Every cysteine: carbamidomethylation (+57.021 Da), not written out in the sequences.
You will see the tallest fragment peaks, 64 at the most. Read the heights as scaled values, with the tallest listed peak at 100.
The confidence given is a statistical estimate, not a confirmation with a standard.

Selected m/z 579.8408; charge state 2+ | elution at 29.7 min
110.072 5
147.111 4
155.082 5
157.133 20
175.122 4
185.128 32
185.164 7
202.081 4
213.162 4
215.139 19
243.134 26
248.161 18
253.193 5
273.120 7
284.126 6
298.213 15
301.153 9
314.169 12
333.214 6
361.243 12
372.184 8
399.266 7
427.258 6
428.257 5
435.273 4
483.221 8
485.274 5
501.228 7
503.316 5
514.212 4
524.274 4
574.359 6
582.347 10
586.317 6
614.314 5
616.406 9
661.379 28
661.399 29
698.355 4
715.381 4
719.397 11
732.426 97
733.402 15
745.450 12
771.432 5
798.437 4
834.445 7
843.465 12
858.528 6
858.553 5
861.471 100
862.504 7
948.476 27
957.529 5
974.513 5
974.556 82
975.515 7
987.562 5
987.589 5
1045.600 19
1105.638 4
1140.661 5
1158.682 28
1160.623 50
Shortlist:
1) LALEASNVLTK | very strong
Modifications: none | Chemical formula: C51H91N13O17 | Cleavages seen: 9 of 10 | Residues whose order the peaks leave open: N7-V8
Ion assignments:
  147.111 y1
  157.133 a2
  185.128 b2
  185.164 VL-CO internal
  202.081 SN internal
  213.162 VL internal
  215.139 LT internal
  243.134 LE internal
  248.161 y2
  273.120 ASN internal
  298.213 b3
  301.153 SNV internal
  314.169 ALE internal
  361.243 y3
  427.258 b4
  574.359 y5
  661.379 y6
  732.426 y7
  798.437 b8
  843.465 y8-H2O
  861.471 y8
  957.529 y9-NH3
  974.556 y9
  1045.600 y10
  1158.682 parent

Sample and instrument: The material is from Schistosoma haematobium. Experimental condition: strain: Egyptian strain. enzyme=trypsin. Note that the instrument was TripleTOF 5600.